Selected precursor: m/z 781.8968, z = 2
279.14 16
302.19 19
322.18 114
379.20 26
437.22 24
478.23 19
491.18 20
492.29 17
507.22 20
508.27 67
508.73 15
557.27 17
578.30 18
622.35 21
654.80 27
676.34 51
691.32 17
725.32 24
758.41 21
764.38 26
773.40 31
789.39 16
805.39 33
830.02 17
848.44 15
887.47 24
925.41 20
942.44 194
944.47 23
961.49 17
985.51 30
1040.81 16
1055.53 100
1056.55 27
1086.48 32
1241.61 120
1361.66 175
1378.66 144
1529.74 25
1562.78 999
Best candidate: ALHWLHELQMER, firm, 99%
Elemental formula: C70H107N21O18S
Share of listed intensity explained: 79%
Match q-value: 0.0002
Source protein: EF-hand domain-containing family member B (Efhb, Q8CDU5)
Taxon: Mus musculus
Residues whose order the peaks leave open: A1-L2, L8-R12
Peak identities: {"322.18": "b3", "508.27": "b4", "676.34": "y5", "758.41": "b6", "773.40": "parent-NH3++", "805.39": "y6", "887.47": "b7", "925.41": "y7-NH3", "942.44": "y7", "1055.53": "y8", "1241.61": "y9", "1361.66": "y10-NH3", "1378.66": "y10", "1562.78": "parent"}

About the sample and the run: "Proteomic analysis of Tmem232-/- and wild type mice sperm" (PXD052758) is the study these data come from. The sample is from Mus musculus. The sample: material: sperm from caudal epididymis; time: 8 weeks old; multiplexed genotypes: Tmem232 knockout and wild type. The proteins were cleaved with trypsin. Spectra from timsTOF Pro. Multiply charged fragments may be listed at their singly charged m/z, since the data were charge-deconvoluted.